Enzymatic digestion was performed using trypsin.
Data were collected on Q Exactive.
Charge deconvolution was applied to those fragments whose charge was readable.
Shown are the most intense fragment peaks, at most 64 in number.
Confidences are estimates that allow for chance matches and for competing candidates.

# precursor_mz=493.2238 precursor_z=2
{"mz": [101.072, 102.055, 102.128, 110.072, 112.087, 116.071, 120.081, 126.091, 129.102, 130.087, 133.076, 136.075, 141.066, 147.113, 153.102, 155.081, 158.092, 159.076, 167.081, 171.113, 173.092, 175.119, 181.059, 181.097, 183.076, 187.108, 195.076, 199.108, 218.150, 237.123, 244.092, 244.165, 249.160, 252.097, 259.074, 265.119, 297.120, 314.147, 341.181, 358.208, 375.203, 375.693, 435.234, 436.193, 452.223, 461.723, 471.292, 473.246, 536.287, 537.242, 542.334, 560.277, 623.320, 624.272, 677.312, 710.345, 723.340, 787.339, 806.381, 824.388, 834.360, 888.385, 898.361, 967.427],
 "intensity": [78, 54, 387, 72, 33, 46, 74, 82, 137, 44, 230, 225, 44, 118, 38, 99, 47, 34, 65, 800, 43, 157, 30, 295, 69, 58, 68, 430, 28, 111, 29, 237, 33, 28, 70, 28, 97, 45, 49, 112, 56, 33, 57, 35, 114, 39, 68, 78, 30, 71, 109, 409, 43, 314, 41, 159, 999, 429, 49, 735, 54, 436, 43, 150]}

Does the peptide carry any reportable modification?
Yes, record oxidation on M7.

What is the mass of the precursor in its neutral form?
Using (m/z − 1.00728) × 2, the mass is 984.433 Da.

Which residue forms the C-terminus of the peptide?
Arginine, symbol R.

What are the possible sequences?
PTYSTNM(ox)R (prob. 99%)

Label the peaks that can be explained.
112.09 → immonium R-NH3
136.08 → immonium Y
158.09 → y1-NH3
171.11 → a2
175.12 → y1
181.10 → b2-H2O
199.11 → b2
436.19 → y3
473.25 → y4-CH4SO
537.24 → y4
560.28 → y5-CH4SO
624.27 → y5
723.34 → y6-CH4SO
787.34 → y6
824.39 → y7-CH4SO
888.39 → y7

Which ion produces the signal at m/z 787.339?
The ion at m/z 787.339 is y6, corresponding to the last 6 residues (YSTNMR), charge 1+.

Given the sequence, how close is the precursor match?
A theoretical m/z of 493.2240 puts the error at -0.4 ppm.